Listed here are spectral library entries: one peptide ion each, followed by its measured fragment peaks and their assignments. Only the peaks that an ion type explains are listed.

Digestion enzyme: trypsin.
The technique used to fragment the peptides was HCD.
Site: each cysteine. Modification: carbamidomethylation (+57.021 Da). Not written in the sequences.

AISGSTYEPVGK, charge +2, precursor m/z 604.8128
84.05	83 imm(E-H2O)
84.08	136 imm(K-NH3)
86.10	1000 imm(L/I)
102.06	43 imm(E)
129.10	187 y1-H2O
130.09	95 y1-NH3
136.08	71 imm(Y)
145.06	57 int(SG)
147.11	158 y1
157.13	943 a2
169.13	57 int(PV-CO)
185.13	245 b2
187.11	375 y2-NH3
197.13	59 int(PV)
201.12	35 int(IS)
204.13	111 y2
258.15	61 int(ISG)
272.16	42 b3
400.26	535 y4
511.29	61 y5-H2O
529.30	47 y5
692.36	91 y6
793.41	48 y7
937.45	95 y9
1024.50	243 y10
Reliability: confident